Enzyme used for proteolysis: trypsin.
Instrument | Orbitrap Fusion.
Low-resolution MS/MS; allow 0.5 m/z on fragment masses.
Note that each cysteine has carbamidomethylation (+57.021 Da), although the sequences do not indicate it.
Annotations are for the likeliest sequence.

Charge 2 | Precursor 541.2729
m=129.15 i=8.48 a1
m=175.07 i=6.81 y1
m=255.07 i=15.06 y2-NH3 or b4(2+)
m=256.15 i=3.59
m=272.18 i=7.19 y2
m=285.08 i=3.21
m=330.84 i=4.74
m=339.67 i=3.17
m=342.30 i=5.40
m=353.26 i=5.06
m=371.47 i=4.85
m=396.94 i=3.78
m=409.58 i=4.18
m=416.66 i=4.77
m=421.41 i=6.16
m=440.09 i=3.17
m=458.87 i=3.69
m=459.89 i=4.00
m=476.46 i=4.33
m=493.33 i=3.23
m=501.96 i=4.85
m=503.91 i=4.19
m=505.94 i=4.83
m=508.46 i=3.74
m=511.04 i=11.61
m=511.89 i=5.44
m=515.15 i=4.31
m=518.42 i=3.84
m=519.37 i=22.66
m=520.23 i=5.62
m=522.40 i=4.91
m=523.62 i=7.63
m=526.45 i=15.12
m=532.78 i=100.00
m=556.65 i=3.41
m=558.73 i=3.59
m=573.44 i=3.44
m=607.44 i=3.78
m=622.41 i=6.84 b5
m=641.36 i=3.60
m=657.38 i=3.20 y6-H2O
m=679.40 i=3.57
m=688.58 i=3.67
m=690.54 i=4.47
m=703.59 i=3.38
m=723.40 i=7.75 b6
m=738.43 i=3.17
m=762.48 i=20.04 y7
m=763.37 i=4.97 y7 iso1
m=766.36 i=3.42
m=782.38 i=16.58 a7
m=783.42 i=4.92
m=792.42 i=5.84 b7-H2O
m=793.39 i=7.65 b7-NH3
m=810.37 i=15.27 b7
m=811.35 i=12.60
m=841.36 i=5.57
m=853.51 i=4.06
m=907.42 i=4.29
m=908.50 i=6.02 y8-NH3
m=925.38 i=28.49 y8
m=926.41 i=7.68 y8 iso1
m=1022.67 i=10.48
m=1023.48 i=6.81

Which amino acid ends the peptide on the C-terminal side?
R, that is, arginine.

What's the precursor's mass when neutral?
Multiplying (m/z − 1.00728) by 2 gives a neutral mass of 1080.531 Da.

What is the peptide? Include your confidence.
RYSTNTSPR
Confidence: 99%
Next best: -